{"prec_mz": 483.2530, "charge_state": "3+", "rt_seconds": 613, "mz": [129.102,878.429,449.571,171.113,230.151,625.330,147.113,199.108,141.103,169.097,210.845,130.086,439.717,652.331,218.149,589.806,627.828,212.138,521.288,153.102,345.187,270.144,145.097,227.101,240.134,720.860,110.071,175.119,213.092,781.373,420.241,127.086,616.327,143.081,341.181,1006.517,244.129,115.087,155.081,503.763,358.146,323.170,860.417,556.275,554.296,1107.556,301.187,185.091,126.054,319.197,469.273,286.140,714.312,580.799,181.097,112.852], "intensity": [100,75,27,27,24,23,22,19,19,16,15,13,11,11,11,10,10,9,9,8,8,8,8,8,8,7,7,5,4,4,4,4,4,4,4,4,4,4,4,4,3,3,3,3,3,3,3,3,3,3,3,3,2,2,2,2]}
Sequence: TPAATKPEMTTTAK (prob. 99%)
Chemical formula: C61H106N16O22S
Theoretical neutral mass: 1446.7388 Da
Error: -1.1 ppm
Backbone bonds with an ion: 13 of 13
Observed mass: 1446.737 Da
Residues the ladder does not order: none
Labelled peaks: 147.113 y1+, 218.149 y2+, 319.197 y3+, 420.241 y4+, 521.288 y5+, 652.331 y6+, 781.373 y7+, 878.429 y8+, 439.717 y8++, 1006.517 y9+, 503.763 y9++, 1107.556 y10+, 554.296 y10++, 589.806 y11++, 625.330 y12++, 449.571 y13+++, 199.108 b2+, 270.144 b3+, 341.181 b4+, 129.102 y1-H2O+, 130.086 y1-NH3+, 301.187 y3-H2O+, 860.417 y8-H2O+, 580.799 y11-H2O++, 616.327 y12-H2O++, 181.097 b2-H2O+, 323.170 b4-H2O+, 556.275 b11-H2O++, 171.113 a2+, 115.087 internal AA-CO, 141.103 internal PA-CO, 143.081 internal AA, 169.097 internal PA, 212.138 internal TK-H2O, 227.101 internal PE, 230.151 internal TK, 240.134 internal PAA, 244.129 internal AAT, 469.273 internal PAATK

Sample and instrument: The analysed material came from Homo sapiens. Conditions of this sample: material: aortic valve leaflet; extract: 4 M guanidine hydrochloride extract (core matrisome), deglycosylated. Cleavage enzyme: trypsin. Instrument = Q Exactive HF; fragmentation = HCD.